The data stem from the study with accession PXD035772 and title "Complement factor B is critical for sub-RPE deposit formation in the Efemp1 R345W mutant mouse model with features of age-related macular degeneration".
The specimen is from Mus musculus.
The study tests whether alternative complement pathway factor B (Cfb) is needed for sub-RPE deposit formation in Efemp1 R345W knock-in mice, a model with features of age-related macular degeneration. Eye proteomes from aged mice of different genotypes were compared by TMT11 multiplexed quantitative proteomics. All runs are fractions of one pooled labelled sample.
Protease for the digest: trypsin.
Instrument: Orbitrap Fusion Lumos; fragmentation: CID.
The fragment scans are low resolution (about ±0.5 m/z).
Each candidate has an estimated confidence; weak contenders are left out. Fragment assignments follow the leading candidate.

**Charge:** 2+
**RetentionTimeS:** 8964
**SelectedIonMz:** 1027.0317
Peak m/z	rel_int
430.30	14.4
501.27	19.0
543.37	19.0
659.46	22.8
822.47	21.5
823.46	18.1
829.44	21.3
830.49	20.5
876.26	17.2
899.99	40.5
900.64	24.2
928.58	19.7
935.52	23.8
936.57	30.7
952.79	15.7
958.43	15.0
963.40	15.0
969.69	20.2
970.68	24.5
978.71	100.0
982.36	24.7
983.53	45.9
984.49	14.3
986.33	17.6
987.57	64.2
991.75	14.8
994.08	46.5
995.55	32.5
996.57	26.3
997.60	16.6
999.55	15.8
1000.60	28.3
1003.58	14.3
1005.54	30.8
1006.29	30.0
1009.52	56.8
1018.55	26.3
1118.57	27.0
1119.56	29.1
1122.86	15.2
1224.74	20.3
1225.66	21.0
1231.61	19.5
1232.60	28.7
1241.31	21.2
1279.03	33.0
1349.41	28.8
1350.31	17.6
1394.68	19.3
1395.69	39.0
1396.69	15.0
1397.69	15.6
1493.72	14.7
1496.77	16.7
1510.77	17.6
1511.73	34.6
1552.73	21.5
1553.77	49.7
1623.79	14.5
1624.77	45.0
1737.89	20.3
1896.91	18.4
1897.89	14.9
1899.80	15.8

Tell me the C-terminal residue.
Arginine, R.

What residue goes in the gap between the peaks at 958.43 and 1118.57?
Observed difference: 160.14. Matching residue: cysteine (C) with carbamidomethylation. Residue mass: 160.03.

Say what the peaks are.
543.37 y5, 829.44 y8, 958.43 y9, 1118.57 y10, 1231.61 y11, 1394.68 y12, 1552.73 y14, 1623.79 y15, 430.30 b2, 501.27 b3, 659.46 b5, 822.47 b6, 935.52 b7, 1224.74 b9, 1510.77 b12, 1493.72 b12-NH3

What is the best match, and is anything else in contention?
[+229.1629]-SLAGTYIC[+57.0215]EATNPIGTR, probability 99%

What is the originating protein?
Nectin-1 (Nectin1, Q9JKF6), residues 309 to 325.

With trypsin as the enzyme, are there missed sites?
Missed cleavages: none.

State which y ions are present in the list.
y5, y8, y9, y10, y11, y12, y14 and y15.

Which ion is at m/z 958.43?
What appears at m/z 958.43 is y9, namely the last 9 residues (EATNPIGTR), charge 1+.